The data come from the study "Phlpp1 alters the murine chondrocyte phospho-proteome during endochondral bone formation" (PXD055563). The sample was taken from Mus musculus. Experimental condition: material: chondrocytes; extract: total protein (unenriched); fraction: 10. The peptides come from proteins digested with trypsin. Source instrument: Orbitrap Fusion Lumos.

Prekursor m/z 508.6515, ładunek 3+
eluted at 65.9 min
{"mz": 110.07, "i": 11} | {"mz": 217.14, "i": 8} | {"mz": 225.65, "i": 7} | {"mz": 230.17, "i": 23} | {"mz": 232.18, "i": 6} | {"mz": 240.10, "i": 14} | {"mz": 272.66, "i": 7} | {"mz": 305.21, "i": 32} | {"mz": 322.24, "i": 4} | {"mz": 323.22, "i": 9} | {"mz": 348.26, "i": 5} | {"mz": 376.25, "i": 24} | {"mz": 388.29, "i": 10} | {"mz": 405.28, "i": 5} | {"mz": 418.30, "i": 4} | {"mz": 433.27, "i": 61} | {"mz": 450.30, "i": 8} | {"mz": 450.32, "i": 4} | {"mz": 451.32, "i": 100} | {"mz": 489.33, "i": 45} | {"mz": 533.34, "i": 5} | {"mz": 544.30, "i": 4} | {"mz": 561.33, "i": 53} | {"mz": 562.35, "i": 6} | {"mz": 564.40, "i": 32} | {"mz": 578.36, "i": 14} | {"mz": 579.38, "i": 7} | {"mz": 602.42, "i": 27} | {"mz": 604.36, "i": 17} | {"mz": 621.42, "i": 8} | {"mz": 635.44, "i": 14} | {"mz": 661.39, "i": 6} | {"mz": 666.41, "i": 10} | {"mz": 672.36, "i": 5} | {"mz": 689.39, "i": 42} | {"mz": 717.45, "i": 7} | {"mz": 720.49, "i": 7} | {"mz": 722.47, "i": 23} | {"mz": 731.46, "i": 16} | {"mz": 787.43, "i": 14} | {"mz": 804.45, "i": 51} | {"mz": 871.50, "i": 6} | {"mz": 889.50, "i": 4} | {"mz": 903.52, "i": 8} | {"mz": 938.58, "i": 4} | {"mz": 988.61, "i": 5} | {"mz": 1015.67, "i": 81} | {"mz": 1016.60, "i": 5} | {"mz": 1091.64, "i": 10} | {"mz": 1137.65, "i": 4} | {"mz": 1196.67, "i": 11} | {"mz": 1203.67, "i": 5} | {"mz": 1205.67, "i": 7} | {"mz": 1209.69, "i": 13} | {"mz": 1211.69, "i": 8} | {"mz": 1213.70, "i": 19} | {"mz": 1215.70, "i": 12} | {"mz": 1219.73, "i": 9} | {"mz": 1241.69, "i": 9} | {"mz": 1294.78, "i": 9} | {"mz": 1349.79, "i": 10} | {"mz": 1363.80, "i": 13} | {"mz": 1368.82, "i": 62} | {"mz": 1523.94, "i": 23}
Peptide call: (+304.21)-QQQLSALK(+304.21)
Reliability: 99%
Modified residues: a TMTpro tag on the N-terminus and a TMTpro tag on K8
Elemental formula: C55[13C]14H120N14[15N]4O19
Theoretical neutral mass: 1522.9328 Da
Precursor error: -0.1 ppm
Source protein: Myosin-10 (Myh10, Q61879)
Protein's organism: Mus musculus
Residues the ladder does not order: none
Peak identities: 305.21 whole tag; 405.28 a1; 433.27 b1; 451.32 y1; 533.34 a2; 544.30 b2-NH3; 561.33 b2; 564.40 y2; 635.44 y3; 661.39 a3; 672.36 b3-NH3; 689.39 b3; 722.47 y4; 871.50 b5-H2O; 889.50 b5; 1523.94 precursor
Probably co-isolated: (+304.21)-RVEDVLGK(+304.21) (3+, m/z 508.65): 621.42 y3; 720.49 y4; 804.45 b4; 903.52 b5; 1016.60 b6